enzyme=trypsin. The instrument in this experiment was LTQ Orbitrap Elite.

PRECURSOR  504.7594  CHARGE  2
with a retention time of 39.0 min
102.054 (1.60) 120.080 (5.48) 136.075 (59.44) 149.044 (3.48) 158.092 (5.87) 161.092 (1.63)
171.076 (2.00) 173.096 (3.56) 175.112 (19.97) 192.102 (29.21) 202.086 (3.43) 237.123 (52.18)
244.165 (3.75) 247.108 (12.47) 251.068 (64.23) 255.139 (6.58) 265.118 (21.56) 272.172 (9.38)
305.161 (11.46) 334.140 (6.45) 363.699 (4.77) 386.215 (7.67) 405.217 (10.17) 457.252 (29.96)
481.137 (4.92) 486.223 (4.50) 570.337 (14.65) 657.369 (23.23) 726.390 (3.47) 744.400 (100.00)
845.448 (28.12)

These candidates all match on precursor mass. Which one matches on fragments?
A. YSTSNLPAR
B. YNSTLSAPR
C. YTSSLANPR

Selected: C, YTSSLANPR. Matched b and y ions per candidate: 3 for A, 2 for B and 8 for C.

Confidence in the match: near certain
Ions assigned: imm(Y) = 136.075 | y1-NH3 = 158.092 | a2 = 237.123 | b2-H2O = 247.108 | b2 = 265.118 | y2 = 272.172 | b3-H2O = 334.140 | y7-H2O(2+) = 363.699 | y3 = 386.215 | y4 = 457.252 | y5 = 570.337 | y6 = 657.369 | y7-H2O = 726.390 | y7 = 744.400 | y8 = 845.448